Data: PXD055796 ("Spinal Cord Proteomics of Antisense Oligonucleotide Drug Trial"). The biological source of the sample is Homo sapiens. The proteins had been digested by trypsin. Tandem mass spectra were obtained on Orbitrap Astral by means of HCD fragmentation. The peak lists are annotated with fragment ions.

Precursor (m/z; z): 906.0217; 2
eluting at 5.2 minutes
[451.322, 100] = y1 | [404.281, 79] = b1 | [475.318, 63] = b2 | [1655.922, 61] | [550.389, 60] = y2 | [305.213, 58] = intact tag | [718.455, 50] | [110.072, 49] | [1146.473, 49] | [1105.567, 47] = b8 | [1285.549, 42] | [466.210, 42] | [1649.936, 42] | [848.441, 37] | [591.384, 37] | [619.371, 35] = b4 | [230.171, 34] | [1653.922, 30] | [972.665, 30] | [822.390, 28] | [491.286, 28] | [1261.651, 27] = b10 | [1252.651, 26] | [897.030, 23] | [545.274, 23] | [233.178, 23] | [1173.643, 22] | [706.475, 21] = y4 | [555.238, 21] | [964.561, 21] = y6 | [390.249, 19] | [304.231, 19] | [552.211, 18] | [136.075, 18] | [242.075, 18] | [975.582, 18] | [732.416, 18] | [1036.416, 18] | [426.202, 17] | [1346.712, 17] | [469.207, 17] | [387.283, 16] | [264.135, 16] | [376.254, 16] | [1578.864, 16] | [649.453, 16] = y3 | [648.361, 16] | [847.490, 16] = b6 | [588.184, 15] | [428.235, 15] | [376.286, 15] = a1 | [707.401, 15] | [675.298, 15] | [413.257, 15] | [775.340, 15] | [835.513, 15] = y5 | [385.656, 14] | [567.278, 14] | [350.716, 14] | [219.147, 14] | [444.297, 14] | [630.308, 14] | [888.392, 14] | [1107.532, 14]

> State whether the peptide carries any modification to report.
Yes, as follows: a TMTpro tag on the N-terminus and a TMTpro tag on K12.

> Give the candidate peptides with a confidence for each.
(+304.21)-VAGSVEEEGVVK(+304.21) (very strong)

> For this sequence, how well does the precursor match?
Expected m/z 906.0239; deviation -2.5 ppm.